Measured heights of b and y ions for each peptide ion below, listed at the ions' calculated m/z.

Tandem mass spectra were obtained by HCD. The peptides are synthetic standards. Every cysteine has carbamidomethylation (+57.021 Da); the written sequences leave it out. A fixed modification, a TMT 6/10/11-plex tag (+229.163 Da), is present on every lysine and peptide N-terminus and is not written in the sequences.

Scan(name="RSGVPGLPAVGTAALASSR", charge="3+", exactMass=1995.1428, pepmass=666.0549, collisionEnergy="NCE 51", m_z=np.array([175.119, 193.639, 237.155, 262.151, 265.666, 315.200, 338.193, 349.183, 363.727, 386.271, 392.237, 420.220, 448.779, 473.303, 497.306, 530.325, 532.824, 533.304, 582.359, 604.341, 610.869, 629.393, 675.378, 726.446, 776.426, 783.467, 833.448, 896.552, 932.516, 1003.553, 1100.606]), i=np.array([93, 8, 7, 26, 36, 22, 3, 22, 45, 38, 100, 41, 37, 9, 19, 41, 22, 35, 6, 35, 5, 49, 29, 15, 10, 95, 53, 30, 20, 14, 8]), assignment=["y1", "b1++", "b2++", "y2", "b3++", "b4++", "y7++", "y3", "b5++", "b1", "b6++", "y4", "b7++", "b2", "b8++", "b3", "b9++", "y5", "b10++", "y6", "b11++", "b4", "y7", "b5", "y8", "b6", "y9", "b7", "y10", "y11", "y12"])

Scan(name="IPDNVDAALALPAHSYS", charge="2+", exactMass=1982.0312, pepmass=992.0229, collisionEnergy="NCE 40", m_z=np.array([343.254, 440.307, 493.204, 555.334, 564.241, 661.294, 669.377, 768.445, 774.378, 883.472, 954.509, 1025.547, 1138.631, 1209.668, 1322.752, 1490.842]), i=np.array([100, 1, 22, 35, 4, 15, 33, 11, 2, 38, 21, 47, 23, 23, 6, 1]), assignment=["b1", "b2", "y4", "b3", "y5", "y6", "b4", "b5", "y7", "b6", "b7", "b8", "b9", "b10", "b11", "b13"])

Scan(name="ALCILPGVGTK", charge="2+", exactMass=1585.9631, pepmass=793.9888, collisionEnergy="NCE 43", m_z=np.array([301.207, 376.276, 414.291, 477.323, 534.345, 574.322, 633.413, 687.406, 690.435, 787.488, 800.490, 900.572, 954.564]), i=np.array([55, 23, 32, 9, 31, 100, 9, 49, 13, 81, 42, 19, 7]), assignment=["b1", "y1", "b2", "y2", "y3", "b3", "y4", "b4", "y5", "y6", "b5", "y7", "b7"])

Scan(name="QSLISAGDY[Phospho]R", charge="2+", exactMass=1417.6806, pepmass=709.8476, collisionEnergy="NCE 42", m_z=np.array([175.119, 331.121, 358.229, 418.149, 445.261, 533.176, 558.345, 590.197, 661.234, 671.429, 748.266, 758.461, 829.498, 861.350, 886.520, 974.434, 1001.547, 1061.466, 1244.576]), i=np.array([22, 3, 26, 100, 29, 2, 34, 5, 5, 15, 9, 8, 3, 4, 3, 3, 10, 6, 4]), assignment=["y1", "y5++", "b1", "y2", "b2", "y3", "b3", "y4", "y5", "b4", "y6", "b5", "b6", "y7", "b7", "y8", "b8", "y9", "b9"])

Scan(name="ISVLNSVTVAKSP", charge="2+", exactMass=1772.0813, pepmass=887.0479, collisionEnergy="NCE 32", m_z=np.array([343.254, 430.286, 529.355, 560.361, 631.398, 642.439, 715.924, 730.466, 756.482, 786.000, 829.516, 831.514, 843.514, 930.582, 942.582, 1017.614, 1043.630, 1131.657, 1142.698, 1244.741, 1430.842]), i=np.array([34, 20, 28, 15, 26, 22, 4, 7, 14, 92, 100, 20, 13, 8, 14, 11, 8, 11, 7, 13, 12]), assignment=["b1", "b2", "b3", "y3", "y4", "b4", "y12++", "y5", "b5", "b11++", "b12++", "y6", "b6", "y7", "b7", "y8", "b8", "y9", "b9", "y10", "y12"])

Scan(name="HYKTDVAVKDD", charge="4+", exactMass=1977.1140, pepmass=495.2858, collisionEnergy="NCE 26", m_z=np.array([134.045, 249.072, 296.522, 330.204, 353.203, 367.229, 368.547, 388.721, 401.569, 425.248, 444.279, 458.271, 552.316, 577.357, 601.850, 606.330, 615.699, 637.369, 705.398, 776.435]), i=np.array([5, 26, 4, 3, 6, 4, 95, 6, 72, 88, 6, 9, 49, 75, 49, 79, 10, 100, 38, 18]), assignment=["y1", "y2", "b3+++", "b4+++", "y4++", "b1", "b5+++", "y5++", "b6+++", "b7+++", "b3++", "b8+++", "b5++", "b9+++", "b6++", "y3", "b10+++", "b7++", "y4", "y5"])